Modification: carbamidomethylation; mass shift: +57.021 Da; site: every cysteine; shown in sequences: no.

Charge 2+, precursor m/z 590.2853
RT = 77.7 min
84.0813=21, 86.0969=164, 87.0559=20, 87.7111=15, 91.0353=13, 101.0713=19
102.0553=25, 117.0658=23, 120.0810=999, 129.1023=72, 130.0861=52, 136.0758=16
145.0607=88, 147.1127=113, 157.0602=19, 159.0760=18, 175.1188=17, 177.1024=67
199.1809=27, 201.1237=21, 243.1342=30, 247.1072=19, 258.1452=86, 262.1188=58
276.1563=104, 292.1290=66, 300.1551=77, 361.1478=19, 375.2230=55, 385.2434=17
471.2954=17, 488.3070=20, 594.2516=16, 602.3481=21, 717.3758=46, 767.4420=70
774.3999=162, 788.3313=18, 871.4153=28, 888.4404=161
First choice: SGFNGDNLVEK (99%)
Elemental formula: C50H78N14O19; Calculated monoisotopic mass: 1178.5568 Da; Backbone bonds with an ion: 9 of 10; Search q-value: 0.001; Peptide ends: one end was not made by the enzyme
Annotated peaks:
mz,ion
147.1127,y1
276.1563,y2
375.2230,y3
488.3070,y4
602.3481,y5
717.3758,y6
774.3999,y7
888.4404,y8
145.0607,b2
292.1290,b3
129.1023,y1-H2O
130.0861,y1-NH3
258.1452,y2-H2O
871.4153,y8-NH3
117.0658,a2
262.1188,internal FN
84.0813,Imm-K-NH3
86.0969,Imm-L/I
87.0559,Imm-N
102.0553,Imm-E
120.0810,Imm-F

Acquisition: Experimental condition: organism: Thalassiosira pseudonana; strain: CCMP1335; material: whole cells; treatment: zinc added (no cobalt); time: log phase; medium: EDTA-buffered trace metal seawater medium. The proteins were cleaved with trypsin. Instrument = Q Exactive.